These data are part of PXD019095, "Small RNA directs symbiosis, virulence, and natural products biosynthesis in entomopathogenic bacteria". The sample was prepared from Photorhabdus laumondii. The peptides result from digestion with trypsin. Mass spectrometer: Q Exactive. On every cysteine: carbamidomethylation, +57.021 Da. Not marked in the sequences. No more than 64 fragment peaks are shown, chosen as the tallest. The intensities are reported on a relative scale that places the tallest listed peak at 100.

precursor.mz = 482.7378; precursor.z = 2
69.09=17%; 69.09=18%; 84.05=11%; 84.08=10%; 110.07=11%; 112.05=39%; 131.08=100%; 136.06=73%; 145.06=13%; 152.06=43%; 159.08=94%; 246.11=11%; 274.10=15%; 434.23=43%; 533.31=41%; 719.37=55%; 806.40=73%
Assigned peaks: 434.23: y4+ | 533.31: y5+ +V | 719.37: y7+ +GE | 806.40: y8+ +S | 159.08: b2+ +SA | 246.11: b3+ +S | 131.08: a2+ | 145.06: internal SG | 274.10: internal SGE | 84.05: immonium E-H2O
Sequence: SASGEVSTAR
Match confidence: probable, 90%
Other possibilities: none
Mods: none; Monoisotopic mass: 963.4621 Da; Precursor mass error: -1.1 ppm; Backbone bonds with an ion: 4 of 9; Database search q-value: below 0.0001; Order not shown by the fragments: S1-A2, G4-E5, S7-R10